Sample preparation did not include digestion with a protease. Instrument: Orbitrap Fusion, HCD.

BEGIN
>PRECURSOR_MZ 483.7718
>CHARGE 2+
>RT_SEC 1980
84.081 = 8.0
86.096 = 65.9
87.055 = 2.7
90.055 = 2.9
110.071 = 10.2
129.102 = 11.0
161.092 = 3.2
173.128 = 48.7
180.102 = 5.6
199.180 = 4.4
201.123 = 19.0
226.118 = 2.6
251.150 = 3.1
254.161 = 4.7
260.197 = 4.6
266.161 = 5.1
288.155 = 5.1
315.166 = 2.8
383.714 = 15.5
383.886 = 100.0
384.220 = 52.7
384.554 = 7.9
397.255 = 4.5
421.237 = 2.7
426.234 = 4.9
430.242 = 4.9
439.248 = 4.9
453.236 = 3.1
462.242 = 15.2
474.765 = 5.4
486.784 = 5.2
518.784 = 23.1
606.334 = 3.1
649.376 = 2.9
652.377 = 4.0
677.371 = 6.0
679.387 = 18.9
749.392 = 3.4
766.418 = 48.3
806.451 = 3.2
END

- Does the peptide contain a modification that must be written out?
  No, there is none to report.

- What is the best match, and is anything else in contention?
  SLSPRPPAAA (prob. 99%)

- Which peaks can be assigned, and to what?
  {"y1": 90.055, "y2": 161.092, "y5": 426.234, "y7": 679.387, "y8": 766.418, "y8++": 383.714, "b2": 201.123, "b3": 288.155, "b8": 806.451, "b9++": 439.248, "y8-NH3": 749.392, "b9-H2O++": 430.242, "a2": 173.128, "p-H2O++": 474.765, "internal PR": 254.161, "L/I immonium": 86.096}

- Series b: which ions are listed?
  b2, b3, b8 and b9.

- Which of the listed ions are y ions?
  y1, y2, y5, y7 and y8.